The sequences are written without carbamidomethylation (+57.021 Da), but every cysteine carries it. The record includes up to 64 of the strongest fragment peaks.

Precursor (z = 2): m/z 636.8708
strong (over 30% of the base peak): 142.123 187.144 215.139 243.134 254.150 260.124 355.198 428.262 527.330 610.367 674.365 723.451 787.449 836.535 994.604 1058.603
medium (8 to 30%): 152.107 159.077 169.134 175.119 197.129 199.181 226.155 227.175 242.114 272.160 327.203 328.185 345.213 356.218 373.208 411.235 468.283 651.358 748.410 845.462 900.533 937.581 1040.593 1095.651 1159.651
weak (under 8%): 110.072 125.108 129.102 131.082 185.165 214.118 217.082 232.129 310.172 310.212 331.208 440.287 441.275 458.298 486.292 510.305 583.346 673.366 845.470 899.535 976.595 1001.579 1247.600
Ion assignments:
- 175.119: y1
- 331.208: y3
- 428.262: y4
- 527.330: y5
- 674.365: y6
- 787.449: y7
- 900.533: y8
- 1001.579: y9
- 1058.603: y10
- 1159.651: y11
- 215.139: b2
- 272.160: b3
- 373.208: b4
- 486.292: b5
- 411.235: y4-NH3
- 510.305: y5-NH3
- 610.367: y6-CH4SO
- 723.451: y7-CH4SO
- 836.535: y8-CH4SO
- 937.581: y9-CH4SO
- 994.604: y10-CH4SO
- 1040.593: y10-H2O
- 1095.651: y11-CH4SO
- 197.129: b2-H2O
- 254.150: b3-H2O
- 355.198: b4-H2O
- 468.283: b5-H2O
- 187.144: a2
- 345.213: a4
- 458.298: a5
- 131.082: int TG-CO
- 159.077: int TG
- 199.181: int IL-CO
- 227.175: int IL
- 242.114: int TGT-H2O
- 260.124: int TGT
Best candidate: ITGTILM[+15.9949]VPGVR
How sure: near certain
Other contenders: nothing close
Molecular formula: C56H101N15O16S
Mass error: -0.1 ppm
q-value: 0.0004
Measured neutral mass: 1271.727 Da

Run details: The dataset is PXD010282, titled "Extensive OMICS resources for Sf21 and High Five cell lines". The study's record names Spodoptera frugiperda and Trichoplusia ni. Sample conditions: strain: Sf21; material: cells; extract: tryptic peptides, high pH reversed-phase prefractionated; method: MaxQuant Andromeda peak list, HCD FTMS. The digest was prepared with trypsin. The peak lists were processed by MaxQuant, which moves fragments of known charge to their 1+ m/z.